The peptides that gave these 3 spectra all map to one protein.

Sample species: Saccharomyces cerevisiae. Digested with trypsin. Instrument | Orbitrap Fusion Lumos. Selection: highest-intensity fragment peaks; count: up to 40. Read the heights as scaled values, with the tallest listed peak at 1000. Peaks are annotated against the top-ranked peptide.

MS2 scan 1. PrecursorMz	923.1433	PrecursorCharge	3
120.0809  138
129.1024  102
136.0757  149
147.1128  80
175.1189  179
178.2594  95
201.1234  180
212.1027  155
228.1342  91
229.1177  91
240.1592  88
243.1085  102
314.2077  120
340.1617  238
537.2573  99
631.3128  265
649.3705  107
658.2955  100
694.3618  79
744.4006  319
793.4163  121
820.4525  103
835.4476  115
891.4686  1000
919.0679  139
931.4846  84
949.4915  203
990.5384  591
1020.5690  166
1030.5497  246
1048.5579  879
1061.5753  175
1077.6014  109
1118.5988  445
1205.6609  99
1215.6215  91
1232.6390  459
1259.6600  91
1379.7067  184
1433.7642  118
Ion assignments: {"y1 +R": 175.1189, "y5": 631.3128, "y6 +I": 744.4006, "y7 +F": 891.4686, "y8 +V": 990.5384, "y9 +A": 1061.5753, "y10 +G": 1118.5988, "y11 +N": 1232.6390, "y12 +F": 1379.7067, "b2 +EV": 229.1177, "b6": 649.3705, "b7 +W": 835.4476, "b9 +GG": 949.4915, "b10 +V": 1048.5579, "b12 +PN": 1259.6600, "y11-17": 1215.6215, "b9-18": 931.4846, "b10-18": 1030.5497, "a2": 201.1234, "a3": 314.2077, "a10": 1020.5690, "internal PN": 212.1027, "internal IN": 228.1342, "internal NGA": 243.1085, "imm. F": 120.0809}
Match: EVIGIHWGGVPNEFNGAVFINENVR 90%

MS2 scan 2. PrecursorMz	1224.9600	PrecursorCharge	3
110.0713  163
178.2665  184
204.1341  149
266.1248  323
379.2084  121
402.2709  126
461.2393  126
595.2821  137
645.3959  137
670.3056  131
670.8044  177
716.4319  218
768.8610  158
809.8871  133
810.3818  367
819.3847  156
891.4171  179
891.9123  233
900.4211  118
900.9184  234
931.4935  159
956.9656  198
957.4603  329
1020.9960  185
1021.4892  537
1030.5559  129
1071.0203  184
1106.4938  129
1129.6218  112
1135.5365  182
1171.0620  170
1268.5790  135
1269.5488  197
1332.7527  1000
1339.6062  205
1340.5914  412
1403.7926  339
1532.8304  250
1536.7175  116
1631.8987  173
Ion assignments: {"y2 +GK": 204.1341, "y4 +VV": 402.2709, "y7 +SGV": 645.3959, "y8 +A": 716.4319, "y14": 1332.7527, "y15 +A": 1403.7926, "y16 +E": 1532.8304, "y17 +V": 1631.8987, "b2 +HQ": 266.1248, "b3 +I": 379.2084, "b5 +TD": 595.2821, "b10": 1106.4938, "b11 +Y": 1269.5488, "b12 +A": 1340.5914, "b12(2+)": 670.8044, "b14 +PV": 1536.7175, "b14(2+)": 768.8610, "b15(2+) +T": 819.3847, "b16(2+) +Y": 900.9184, "b17(2+) +I": 957.4603, "b18(2+) +Q": 1021.4892, "b19(2+) +V": 1071.0203, "b20(2+) +E": 1135.5365, "b21(2+) +A": 1171.0620, "b15-18(2+)": 810.3818, "b16-18(2+)": 891.9123, "internal PVTY": 461.2393, "imm. H": 110.0713}
Match: HQITDTTN(+0.98)GHYAPVTYIQVEAPTGTFIASGVVVGK 90%

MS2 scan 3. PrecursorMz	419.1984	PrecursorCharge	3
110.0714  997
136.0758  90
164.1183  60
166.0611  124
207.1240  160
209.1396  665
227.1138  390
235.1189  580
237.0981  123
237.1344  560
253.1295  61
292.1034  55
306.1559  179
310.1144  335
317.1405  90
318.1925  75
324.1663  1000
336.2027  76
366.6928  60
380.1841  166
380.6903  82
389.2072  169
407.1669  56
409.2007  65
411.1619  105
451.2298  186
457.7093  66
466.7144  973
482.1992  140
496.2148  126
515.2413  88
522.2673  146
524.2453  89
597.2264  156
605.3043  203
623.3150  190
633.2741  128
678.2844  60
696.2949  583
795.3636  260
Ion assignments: {"y2 +HA": 227.1138, "y3 +P": 324.1663, "y5 +GD": 496.2148, "y6 +H": 633.2741, "y6(2+)": 317.1405, "b2 +HV": 237.1344, "b3 +V": 336.2027, "b4 +D": 451.2298, "b5 +A": 522.2673, "b6 +T": 623.3150, "b7(2+) +H": 380.6903, "b8(2+) +G": 409.2007, "b9(2+) +D": 466.7144, "b10(2+) +P": 515.2413, "y3-18": 306.1559, "b3-18": 318.1925, "b6-18": 605.3043, "b9-18(2+)": 457.7093, "a2": 209.1396, "internal PH-28": 207.1240, "internal PH": 235.1189, "internal HGD": 310.1144, "internal HGDP": 407.1669, "internal THGD": 411.1619, "imm. H": 110.0714}
Match: HVVDATHGDPHA 99%

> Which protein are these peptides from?
Glutamyl endopeptidase (sspA, P0C1U8, Staphylococcus aureus).

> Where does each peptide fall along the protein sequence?
HQITDTTNGHYAPVTYIQVEAPTGTFIASGVVVGK (77-111), HVVDATHGDPHA (119-130), EVIGIHWGGVPNEFNGAVFINENVR (247-271).

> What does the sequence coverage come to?
Covered: 72 of 336 residues = 21%.